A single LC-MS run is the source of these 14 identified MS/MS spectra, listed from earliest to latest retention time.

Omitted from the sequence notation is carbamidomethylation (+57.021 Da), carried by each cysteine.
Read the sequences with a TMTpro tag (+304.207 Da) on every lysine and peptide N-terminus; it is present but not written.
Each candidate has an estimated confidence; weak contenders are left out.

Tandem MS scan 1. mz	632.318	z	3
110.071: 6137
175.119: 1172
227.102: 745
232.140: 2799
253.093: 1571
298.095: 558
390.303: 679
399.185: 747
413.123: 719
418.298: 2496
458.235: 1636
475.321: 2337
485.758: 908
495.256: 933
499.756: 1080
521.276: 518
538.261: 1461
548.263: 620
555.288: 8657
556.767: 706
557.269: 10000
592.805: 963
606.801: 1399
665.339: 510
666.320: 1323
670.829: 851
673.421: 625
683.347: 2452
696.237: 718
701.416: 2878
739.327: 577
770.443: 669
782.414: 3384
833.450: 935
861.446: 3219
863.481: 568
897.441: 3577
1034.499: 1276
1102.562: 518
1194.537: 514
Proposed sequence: IGPECHDVQPPEGR
Probability correct: 0.99
Calculated mass: 1893.9328 Da
Bond coverage: 11 of 13
Protein match: Pleckstrin homology domain-containing family B member 1 (PLEKHB1, Q9UF11)
What each peak is: 175.119 (y1); 232.140 (y2); 458.235 (y4); 555.288 (y5); 683.347 (y6); 782.414 (y7); 897.441 (y8); 1034.499 (y9); 1194.537 (y10); 739.327 (y13²⁺); 418.298 (b1); 475.321 (b2); 701.416 (b4); 861.446 (b5); 499.756 (b6²⁺); 557.269 (b7²⁺); 606.801 (b8²⁺); 670.829 (b9²⁺); 538.261 (y5-NH3); 665.339 (y6-H2O); 666.320 (y6-NH3); 548.263 (b7-H2O²⁺); 390.303 (a1); 673.421 (a4); 833.450 (a5); 227.102 (internal-PE); 253.093 (internal-HD); 298.095 (internal-CH); 413.123 (internal-CHD); 110.071 (imm. H)

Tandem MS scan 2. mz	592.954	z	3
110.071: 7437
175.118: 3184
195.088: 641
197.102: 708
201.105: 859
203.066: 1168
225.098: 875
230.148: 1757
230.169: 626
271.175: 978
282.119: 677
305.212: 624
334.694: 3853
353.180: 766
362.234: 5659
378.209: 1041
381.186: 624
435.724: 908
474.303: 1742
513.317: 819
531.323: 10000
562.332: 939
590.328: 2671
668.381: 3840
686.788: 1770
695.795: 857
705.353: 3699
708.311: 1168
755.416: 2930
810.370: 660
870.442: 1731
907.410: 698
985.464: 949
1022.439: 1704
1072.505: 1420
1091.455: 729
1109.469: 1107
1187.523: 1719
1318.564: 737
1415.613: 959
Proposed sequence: GPMDSDDSHGSVLR
Probability correct: 0.99
Calculated mass: 1775.8433 Da
Bond coverage: 12 of 13
Protein match: ATP-dependent (S)-NAD(P)H-hydrate dehydratase (NAXD, Q8IW45)
What each peak is: 175.118 (y1); 474.303 (y4); 531.323 (y5); 668.381 (y6); 334.694 (y6²⁺); 755.416 (y7); 378.209 (y7²⁺); 870.442 (y8); 435.724 (y8²⁺); 985.464 (y9); 1072.505 (y10); 1187.523 (y11); 1318.564 (y12); 1415.613 (y13); 708.311 (y13²⁺); 362.234 (b1); 590.328 (b3); 705.353 (b4); 907.410 (b6); 1022.439 (b7); 1109.469 (b8); 695.795 (b11²⁺); 271.175 (y2-NH3); 513.317 (y5-H2O); 1091.455 (b8-H2O); 686.788 (b11-H2O²⁺); 562.332 (a3); 195.088 (internal-HG); 197.102 (internal-SH-CO); 203.066 (internal-DS); 225.098 (internal-SH); 282.119 (internal-SHG); 381.186 (internal-HGSV); 110.071 (imm. H); 305.212 (whole tag)

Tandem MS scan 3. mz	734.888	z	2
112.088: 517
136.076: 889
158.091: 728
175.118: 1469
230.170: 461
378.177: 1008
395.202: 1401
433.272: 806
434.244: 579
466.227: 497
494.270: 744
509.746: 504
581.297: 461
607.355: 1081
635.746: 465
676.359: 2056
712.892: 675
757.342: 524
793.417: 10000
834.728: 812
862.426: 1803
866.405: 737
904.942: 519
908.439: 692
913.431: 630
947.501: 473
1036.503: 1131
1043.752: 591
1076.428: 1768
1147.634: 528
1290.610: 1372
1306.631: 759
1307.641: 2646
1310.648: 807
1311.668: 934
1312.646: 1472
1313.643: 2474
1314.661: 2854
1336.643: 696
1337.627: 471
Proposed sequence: QQDGELVGYR
Probability correct: 0.99
Calculated mass: 1467.7642 Da
Bond coverage: 7 of 9
Protein match: Tyrosine-protein kinase Mer (MERTK, Q12866)
What each peak is: 175.118 (y1); 395.202 (y3); 494.270 (y4); 607.355 (y5); 793.417 (y7); 908.439 (y8); 1036.503 (y9); 433.272 (b1); 676.359 (b3); 862.426 (b5); 158.091 (y1-NH3); 378.177 (y3-NH3); 509.746 (y9-H2O²⁺); 112.088 (imm. R-NH3); 136.076 (imm. Y)

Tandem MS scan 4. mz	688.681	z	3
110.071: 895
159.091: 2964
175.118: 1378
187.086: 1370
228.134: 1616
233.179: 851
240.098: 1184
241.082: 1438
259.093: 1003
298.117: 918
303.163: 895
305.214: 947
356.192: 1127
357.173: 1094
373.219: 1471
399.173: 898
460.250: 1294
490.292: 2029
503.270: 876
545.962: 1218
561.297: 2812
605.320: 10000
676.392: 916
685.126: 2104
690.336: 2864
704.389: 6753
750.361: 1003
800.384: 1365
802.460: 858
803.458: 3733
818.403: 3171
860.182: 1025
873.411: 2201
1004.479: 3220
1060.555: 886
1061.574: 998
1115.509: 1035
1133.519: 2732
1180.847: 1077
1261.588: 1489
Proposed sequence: GQDVVQEWQETSPTR
Probability correct: 0.99
Calculated mass: 2063.0244 Da
Bond coverage: 12 of 14
Protein match: Microtubule-associated protein 1A (MAP1A, P78559)
What each peak is: 175.118 (y1); 373.219 (y3); 460.250 (y4); 561.297 (y5); 690.336 (y6); 818.403 (y7); 1004.479 (y8); 1133.519 (y9); 1261.588 (y10); 490.292 (b2); 605.320 (b3); 704.389 (b4); 803.458 (b5); 1060.555 (b7); 356.192 (y3-NH3); 800.384 (y7-H2O); 1115.509 (y9-H2O); 676.392 (a4); 228.134 (internal-VQ); 357.173 (internal-VQE); 159.091 (imm. W); 305.214 (whole tag)

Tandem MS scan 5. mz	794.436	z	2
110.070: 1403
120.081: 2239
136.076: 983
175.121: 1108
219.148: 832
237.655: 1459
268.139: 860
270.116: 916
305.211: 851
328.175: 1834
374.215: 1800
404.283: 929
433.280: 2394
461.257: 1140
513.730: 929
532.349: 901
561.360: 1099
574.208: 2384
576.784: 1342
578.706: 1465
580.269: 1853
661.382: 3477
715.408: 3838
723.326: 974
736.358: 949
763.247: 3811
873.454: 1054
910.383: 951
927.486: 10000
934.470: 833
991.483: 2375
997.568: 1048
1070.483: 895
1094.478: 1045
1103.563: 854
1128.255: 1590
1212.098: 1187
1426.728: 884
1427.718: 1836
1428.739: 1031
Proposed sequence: QLDPDLVEAQR
Probability correct: 0.98
Calculated mass: 1586.8589 Da
Bond coverage: 5 of 10
Protein match: Deubiquitinating protein VCPIP1 (VCPIP1, Q96JH7)
What each peak is: 175.121 (y1); 374.215 (y3); 715.408 (y6); 927.486 (y8); 433.280 (b1); 661.382 (b3); 873.454 (b5); 305.211 (whole tag)

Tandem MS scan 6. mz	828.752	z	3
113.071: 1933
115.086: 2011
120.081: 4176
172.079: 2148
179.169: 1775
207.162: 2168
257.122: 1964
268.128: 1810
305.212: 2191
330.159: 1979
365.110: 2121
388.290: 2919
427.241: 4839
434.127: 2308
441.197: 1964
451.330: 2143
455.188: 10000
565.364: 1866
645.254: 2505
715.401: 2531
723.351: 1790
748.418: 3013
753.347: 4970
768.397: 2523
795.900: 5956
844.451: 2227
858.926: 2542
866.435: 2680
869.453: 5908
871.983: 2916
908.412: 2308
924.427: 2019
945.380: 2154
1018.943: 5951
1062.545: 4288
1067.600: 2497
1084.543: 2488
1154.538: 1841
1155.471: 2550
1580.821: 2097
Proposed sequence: DM[+15.9949]ADLPVPNQDVTSDDK
Probability correct: 0.90
Calculated mass: 2483.2347 Da
Bond coverage: 5 of 16
Protein match: RalBP1-associated Eps domain-containing protein 2 (REPS2, Q8NFH8)
What each peak is: 768.397 (y4); 869.453 (y5); 753.347 (b4); 866.435 (b5); 1062.545 (b7); 305.212 (whole tag)

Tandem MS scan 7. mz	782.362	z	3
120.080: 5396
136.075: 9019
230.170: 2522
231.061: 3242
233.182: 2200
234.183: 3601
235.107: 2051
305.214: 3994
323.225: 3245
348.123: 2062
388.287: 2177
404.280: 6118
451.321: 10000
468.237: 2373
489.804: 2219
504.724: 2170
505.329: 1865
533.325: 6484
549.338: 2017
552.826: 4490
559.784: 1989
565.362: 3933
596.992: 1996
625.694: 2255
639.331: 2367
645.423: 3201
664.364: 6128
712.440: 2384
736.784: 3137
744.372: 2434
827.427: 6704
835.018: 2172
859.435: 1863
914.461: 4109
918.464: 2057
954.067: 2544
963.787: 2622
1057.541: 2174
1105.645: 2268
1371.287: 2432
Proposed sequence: VEMYSGSDDDDDFNK
Probability correct: 0.99
Calculated mass: 2344.0662 Da
Bond coverage: 8 of 14
Protein match: Eukaryotic translation initiation factor 5B (EIF5B, O60841)
What each peak is: 451.321 (y1); 565.362 (y2); 712.440 (y3); 404.280 (b1); 533.325 (b2); 664.364 (b3); 827.427 (b4); 914.461 (b5); 505.329 (a2); 231.061 (internal-DD); 120.080 (imm. F); 136.075 (imm. Y); 305.214 (whole tag)

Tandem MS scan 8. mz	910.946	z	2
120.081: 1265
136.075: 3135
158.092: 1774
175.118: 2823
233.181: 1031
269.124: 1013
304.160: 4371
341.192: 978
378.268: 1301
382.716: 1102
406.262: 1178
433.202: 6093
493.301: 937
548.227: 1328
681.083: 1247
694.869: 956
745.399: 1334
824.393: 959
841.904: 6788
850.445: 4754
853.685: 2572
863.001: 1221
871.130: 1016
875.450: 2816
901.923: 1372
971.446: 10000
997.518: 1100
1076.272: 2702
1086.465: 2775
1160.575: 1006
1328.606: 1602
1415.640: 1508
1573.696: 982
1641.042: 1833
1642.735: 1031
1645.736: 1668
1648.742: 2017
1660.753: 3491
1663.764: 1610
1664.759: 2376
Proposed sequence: TSLEDFYLDEER
Probability correct: 0.99
Calculated mass: 1819.8801 Da
Bond coverage: 10 of 11
What each peak is: 175.118 (y1); 304.160 (y2); 433.202 (y3); 548.227 (y4); 824.393 (y6); 971.446 (y7); 1086.465 (y8); 1328.606 (y10); 1415.640 (y11); 406.262 (b1); 493.301 (b2); 850.445 (b5); 997.518 (b6); 1160.575 (b7); 158.092 (y1-NH3); 378.268 (a1); 120.081 (imm. F); 136.075 (imm. Y)

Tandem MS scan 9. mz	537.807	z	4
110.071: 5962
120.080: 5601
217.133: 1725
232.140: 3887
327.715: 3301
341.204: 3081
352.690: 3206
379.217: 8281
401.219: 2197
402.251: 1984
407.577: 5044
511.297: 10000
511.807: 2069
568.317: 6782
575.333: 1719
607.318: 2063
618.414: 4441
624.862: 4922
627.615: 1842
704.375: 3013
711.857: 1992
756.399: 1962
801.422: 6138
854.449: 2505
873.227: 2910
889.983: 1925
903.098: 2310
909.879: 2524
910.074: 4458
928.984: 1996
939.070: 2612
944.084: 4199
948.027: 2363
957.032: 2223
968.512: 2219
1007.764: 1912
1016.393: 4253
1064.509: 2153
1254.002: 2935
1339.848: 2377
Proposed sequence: VHLMVHNLVPPFLDGR
Probability correct: 0.99
Calculated mass: 2147.1998 Da
Bond coverage: 8 of 15
Protein match: Pre-mRNA-splicing factor ATP-dependent RNA helicase PRP16 (DHX38, Q92620)
What each peak is: 232.140 (y2); 607.318 (y5); 704.375 (y6); 352.690 (y6²⁺); 801.422 (y7); 401.219 (y7²⁺); 327.715 (b3²⁺); 511.297 (b6²⁺); 341.204 (b6³⁺); 568.317 (b7²⁺); 379.217 (b7³⁺); 624.862 (b8²⁺); 110.071 (imm. H); 120.080 (imm. F)

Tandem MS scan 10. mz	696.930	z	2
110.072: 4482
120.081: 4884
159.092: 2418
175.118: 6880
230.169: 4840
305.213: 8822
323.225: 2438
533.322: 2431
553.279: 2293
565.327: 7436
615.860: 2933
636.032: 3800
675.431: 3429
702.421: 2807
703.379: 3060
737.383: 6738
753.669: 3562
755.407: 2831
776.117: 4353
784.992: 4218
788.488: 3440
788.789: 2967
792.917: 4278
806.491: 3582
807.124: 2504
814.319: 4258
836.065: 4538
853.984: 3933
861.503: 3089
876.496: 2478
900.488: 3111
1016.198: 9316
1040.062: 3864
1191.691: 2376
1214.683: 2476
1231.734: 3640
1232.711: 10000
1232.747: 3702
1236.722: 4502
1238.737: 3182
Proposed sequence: LTVSTWLLR
Probability correct: 0.90
Calculated mass: 1391.8461 Da
Bond coverage: 2 of 8
Protein match: Lysophosphatidic acid receptor 1 (LPAR1, Q92633)
What each peak is: 175.118 (y1); 806.491 (b5); 788.488 (b5-H2O); 159.092 (imm. W); 305.213 (whole tag)

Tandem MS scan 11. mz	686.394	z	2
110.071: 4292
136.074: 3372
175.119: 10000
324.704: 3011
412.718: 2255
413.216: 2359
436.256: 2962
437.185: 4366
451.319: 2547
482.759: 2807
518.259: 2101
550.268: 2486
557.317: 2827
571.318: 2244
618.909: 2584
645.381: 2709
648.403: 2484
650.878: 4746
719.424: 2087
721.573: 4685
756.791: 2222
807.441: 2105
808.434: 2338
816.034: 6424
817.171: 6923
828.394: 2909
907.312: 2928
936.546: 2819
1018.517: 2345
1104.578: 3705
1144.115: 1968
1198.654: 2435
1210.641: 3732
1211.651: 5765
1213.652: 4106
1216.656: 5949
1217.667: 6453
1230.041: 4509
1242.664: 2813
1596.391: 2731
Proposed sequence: MVLCYLIR
Probability correct: 0.90
Calculated mass: 1370.7739 Da
Bond coverage: 4 of 7
Protein match: Rho GTPase-activating protein 39 (ARHGAP39, Q9C0H5)
What each peak is: 175.119 (y1); 936.546 (y7); 436.256 (b1); 648.403 (b3); 808.434 (b4); 136.074 (imm. Y)

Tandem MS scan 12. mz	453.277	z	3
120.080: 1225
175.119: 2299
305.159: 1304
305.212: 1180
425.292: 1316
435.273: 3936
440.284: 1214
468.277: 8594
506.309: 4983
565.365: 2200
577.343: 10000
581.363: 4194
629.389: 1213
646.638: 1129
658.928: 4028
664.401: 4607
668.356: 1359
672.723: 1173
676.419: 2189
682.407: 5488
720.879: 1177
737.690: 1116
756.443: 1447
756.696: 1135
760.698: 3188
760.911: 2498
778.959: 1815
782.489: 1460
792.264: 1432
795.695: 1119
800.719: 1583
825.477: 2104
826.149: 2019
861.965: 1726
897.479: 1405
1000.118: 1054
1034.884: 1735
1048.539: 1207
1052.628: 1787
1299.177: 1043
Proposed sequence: YLTVAAIFR
Probability correct: 0.99
Calculated mass: 1356.8090 Da
Bond coverage: 7 of 8
What each peak is: 175.119 (y1); 435.273 (y3); 506.309 (y4); 577.343 (y5); 676.419 (y6); 468.277 (b1); 581.363 (b2); 682.407 (b3); 305.159 (y2-NH3); 664.401 (b3-H2O); 440.284 (a1); 120.080 (imm. F); 305.212 (whole tag)

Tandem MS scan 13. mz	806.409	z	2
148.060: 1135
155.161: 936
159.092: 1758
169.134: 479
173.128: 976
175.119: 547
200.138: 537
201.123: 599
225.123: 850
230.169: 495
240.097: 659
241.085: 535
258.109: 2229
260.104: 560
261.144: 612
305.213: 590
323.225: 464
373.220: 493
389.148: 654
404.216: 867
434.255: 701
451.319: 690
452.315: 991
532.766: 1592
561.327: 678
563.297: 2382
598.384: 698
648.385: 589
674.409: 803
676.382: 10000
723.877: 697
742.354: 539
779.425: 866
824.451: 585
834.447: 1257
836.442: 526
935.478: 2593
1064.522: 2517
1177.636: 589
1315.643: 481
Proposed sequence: EELMQELSSLE
Probability correct: 0.99
Calculated mass: 1610.8034 Da
Bond coverage: 7 of 10
Protein match: Lys-63-specific deubiquitinase BRCC36 (BRCC3, P46736)
What each peak is: 148.060 (y1); 261.144 (y2); 434.255 (b1); 563.297 (b2); 676.382 (b3); 935.478 (b5); 1064.522 (b6); 648.385 (a3); 173.128 (internal-LS-CO); 201.123 (internal-LS); 240.097 (internal-QE-H2O); 258.109 (internal-QE); 260.104 (internal-MQ); 389.148 (internal-MQE); 305.213 (whole tag)

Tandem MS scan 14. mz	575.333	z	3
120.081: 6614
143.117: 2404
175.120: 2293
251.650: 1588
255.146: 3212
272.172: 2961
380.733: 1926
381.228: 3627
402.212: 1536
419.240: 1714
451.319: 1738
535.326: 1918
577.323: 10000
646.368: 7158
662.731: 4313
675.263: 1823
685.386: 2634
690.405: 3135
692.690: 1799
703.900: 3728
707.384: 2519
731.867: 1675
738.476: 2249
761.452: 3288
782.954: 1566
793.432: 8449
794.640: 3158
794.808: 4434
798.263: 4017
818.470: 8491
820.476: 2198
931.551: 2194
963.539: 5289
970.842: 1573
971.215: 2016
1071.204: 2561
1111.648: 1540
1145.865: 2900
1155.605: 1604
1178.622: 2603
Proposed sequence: SQGLAGLFAGVFPR
Probability correct: 0.99
Calculated mass: 1722.9742 Da
Bond coverage: 9 of 13
Protein match: Mitochondrial S-adenosylmethionine carrier protein (SLC25A26, Q70HW3)
What each peak is: 175.120 (y1); 272.172 (y2); 419.240 (y3); 646.368 (y6); 793.432 (y7); 963.539 (y9); 577.323 (b3); 690.405 (b4); 761.452 (b5); 818.470 (b6); 931.551 (b7); 255.146 (y2-NH3); 402.212 (y3-NH3); 120.081 (imm. F)

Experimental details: Organism of origin: Homo sapiens. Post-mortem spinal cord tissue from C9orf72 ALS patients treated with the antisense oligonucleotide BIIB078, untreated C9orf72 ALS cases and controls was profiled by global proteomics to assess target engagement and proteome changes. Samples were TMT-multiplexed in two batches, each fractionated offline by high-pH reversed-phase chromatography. Sample details: run type: fraction series; material: spinal cord tissue; extract: high-pH reversed-phase peptide fraction; fraction: 43. Digestion protease: trypsin. MS/MS on Orbitrap Astral, fragmentation by HCD.